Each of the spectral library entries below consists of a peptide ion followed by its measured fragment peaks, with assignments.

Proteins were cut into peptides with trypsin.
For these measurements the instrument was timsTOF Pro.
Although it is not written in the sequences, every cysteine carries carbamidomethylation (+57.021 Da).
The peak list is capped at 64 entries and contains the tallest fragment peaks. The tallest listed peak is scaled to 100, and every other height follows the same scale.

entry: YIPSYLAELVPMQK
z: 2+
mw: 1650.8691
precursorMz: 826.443
mz: [249.157, 257.161, 258.143, 275.169, 277.152, 314.167, 330.143, 331.153, 348.154, 357.157, 364.184, 406.211, 427.253, 433.242, 443.226, 461.238, 485.256, 486.237, 503.262, 503.287, 511.215, 514.265, 526.320, 532.275, 545.255, 584.313, 590.318, 596.307, 602.331, 606.291, 624.301, 633.323, 643.307, 644.355, 661.317, 677.350, 695.340, 715.414, 737.384, 745.406, 756.392, 760.389, 774.402, 808.420, 844.459, 855.459, 873.470, 915.495, 937.465, 970.523, 1028.578, 1036.534, 1050.548, 1101.563, 1149.616, 1191.641, 1229.623, 1278.671, 1279.675, 1357.717, 1375.727, 1375.781, 1488.810]
rel: [6, 2, 2, 2, 2, 1, 7, 1, 10, 5, 1, 3, 1, 7, 1, 14, 2, 2, 75, 3, 1, 3, 2, 10, 1, 1, 1, 1, 17, 2, 2, 2, 3, 1, 17, 1, 1, 12, 1, 7, 4, 2, 22, 1, 22, 3, 21, 36, 2, 1, 15, 1, 1, 2, 1, 10, 1, 3, 5, 5, 100, 2, 4]
annotation: ["a(2)", "y(2)-H2O", "y(2)-NH3", "y(2)", "b(2)", null, "int. PSY-H2O", null, "int. PSY", "int. PMQ", "int. SYL", "y(3)", "int. LAEL", "a(4)", "b(4)-H2O", "b(4)", "y(4)-H2O", "y(4)-NH3", "y(4)", null, null, null, null, "int. PSYLA", null, null, null, "a(5)", "y(5)", "b(5)-H2O", "b(5)", null, null, null, "int. PSYLAE", null, null, "y(6)", "b(6)", null, null, null, null, "b(7)", "y(7)", null, null, "y(8)", "b(8)", null, "y(9)", null, "b(9)", null, "b(10)", "y(10)", null, "y(11)", "y(11) 13C", "y(12)-H2O", "y(12)", null, "y(13)"]
Reliability: 0.99

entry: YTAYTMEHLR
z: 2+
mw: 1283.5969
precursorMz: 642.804
mz: [221.090, 237.124, 247.107, 265.117, 271.174, 318.145, 323.141, 336.153, 391.209, 393.692, 394.699, 409.222, 424.163, 425.259, 437.202, 454.198, 458.214, 466.721, 471.220, 493.248, 495.252, 499.192, 501.746, 509.171, 510.752, 538.281, 542.249, 550.228, 552.216, 554.304, 561.272, 564.248, 589.323, 616.280, 624.329, 625.295, 633.801, 649.290, 657.298, 667.319, 685.341, 705.300, 715.281, 733.294, 733.449, 754.337, 768.381, 770.378, 786.391, 794.354, 816.328, 818.389, 823.424, 845.411, 931.434, 932.434, 949.447, 953.012, 997.446, 1003.465, 1020.488, 1103.536, 1121.532, 1593.689]
rel: [5, 4, 6, 5, 6, 10, 3, 6, 4, 3, 3, 2, 3, 7, 2, 4, 3, 3, 4, 2, 2, 2, 3, 2, 3, 3, 2, 3, 2, 18, 6, 3, 2, 2, 2, 3, 3, 3, 3, 5, 27, 5, 4, 6, 2, 2, 4, 8, 100, 2, 2, 2, 2, 3, 2, 11, 61, 2, 2, 14, 72, 4, 21, 3]
annotation: [null, "a(2)", "b(2)-H2O", "b(2)", "y(2)-NH3", "b(3)-H2O", null, "b(3)", null, null, null, null, null, "y(3)", "int. TAYT", null, null, "y(7)-NH3^2+", null, null, null, "int. TMEH", "y(8)-H2O^2+", null, "y(8)^2+", null, null, null, null, "y(4)", "y(9)^2+", null, null, null, null, null, "p-H2O^2+", null, null, null, "y(5)", null, null, null, null, null, "y(6)-H2O", null, "y(6)", null, null, null, null, null, "y(7)-H2O", null, "y(7)", null, null, "y(8)-NH3", "y(8)", null, "y(9)", null]
Reliability: 0.99

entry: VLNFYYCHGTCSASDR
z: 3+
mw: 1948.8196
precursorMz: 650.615
mz: [217.096, 253.072, 262.117, 281.064, 283.143, 301.096, 320.158, 327.202, 330.137, 350.130, 366.142, 370.159, 376.183, 376.202, 407.192, 408.159, 425.182, 487.198, 535.247, 550.917, 563.722, 574.884, 575.721, 575.973, 576.719, 616.265, 618.204, 630.580, 648.366, 657.253, 662.243, 679.333, 695.295, 697.794, 732.250, 745.286, 746.336, 746.422, 757.809, 781.842, 796.333, 812.325, 829.356, 852.301, 852.815, 853.339, 860.329, 861.827, 868.317, 869.886, 873.386, 917.338, 918.889, 990.405, 1150.445, 1151.432, 1152.449, 1302.460, 1313.498, 1319.466, 1476.562, 1737.668, 1749.635, 1851.763]
rel: [8, 9, 7, 11, 22, 7, 10, 12, 9, 13, 9, 8, 9, 12, 10, 10, 21, 9, 7, 12, 11, 7, 8, 8, 13, 8, 9, 13, 7, 30, 10, 11, 8, 8, 7, 9, 9, 9, 8, 11, 28, 19, 7, 8, 12, 43, 10, 10, 7, 8, 10, 11, 7, 61, 42, 10, 13, 8, 10, 8, 66, 100, 21, 33]
annotation: [null, null, "int. NF", null, null, null, null, "b(3)", null, null, null, null, null, null, null, null, "int. NFY", "y(9)-NH3^2+", "y(5)", null, null, null, "y(10)^2+", null, null, null, null, null, null, "y(11)^2+", null, null, null, null, null, null, null, null, null, null, "y(7)", "y(13)^2+", null, null, null, "y(8)", "y(14)-H2O^2+", null, null, null, null, null, null, "y(9)", "y(10)", null, null, null, "y(11)", null, "y(12)", "y(14)", null, null]
Reliability: 0.99

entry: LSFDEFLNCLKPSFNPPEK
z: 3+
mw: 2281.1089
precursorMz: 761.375
mz: [246.122, 340.701, 342.168, 350.132, 373.210, 388.162, 392.152, 458.234, 463.219, 470.260, 501.978, 527.231, 543.250, 548.296, 564.263, 564.334, 574.249, 576.810, 578.814, 584.300, 592.258, 603.860, 608.802, 610.473, 616.541, 631.294, 634.276, 638.265, 644.426, 654.330, 721.318, 739.327, 749.368, 755.982, 790.339, 818.404, 850.363, 859.358, 893.390, 910.961, 915.453, 915.555, 932.429, 1022.860, 1043.554, 1090.011, 1156.629, 1316.656, 1413.681, 1430.706, 1466.677, 1543.788, 1690.855, 1692.873, 1801.901, 1819.907, 1916.943, 1934.930, 2063.975, 2081.994, 2151.016, 2169.024, 2264.094, 2283.120]
rel: [2, 2, 2, 2, 4, 4, 6, 3, 9, 24, 2, 4, 4, 2, 3, 2, 2, 2, 4, 4, 4, 2, 3, 2, 2, 2, 2, 2, 2, 2, 2, 5, 2, 2, 2, 2, 2, 2, 2, 6, 41, 2, 2, 2, 9, 4, 5, 11, 4, 31, 3, 29, 33, 5, 9, 35, 3, 66, 7, 78, 10, 100, 13, 11]
annotation: [null, null, null, "int. SFD", "y(3)", "int. LNC", null, "y(8)^2+", "b(4)", "y(4)", null, null, "int. PSFNP", null, "a(5)", null, "b(5)-H2O", null, "y(10)^2+", "y(5)", "b(5)", null, null, null, null, null, null, null, null, null, "b(6)-H2O", "b(6)", null, null, null, "y(7)", null, null, null, null, "y(8)", null, null, null, "y(9)", null, "y(10)", "y(11)", "y(12)-NH3", "y(12)", null, "y(13)", "y(14)", null, "y(15)-H2O", "y(15)", "y(16)-H2O", "y(16)", "y(17)-H2O", "y(17)", "y(18)-H2O", "y(18)", null, null]
Reliability: 0.99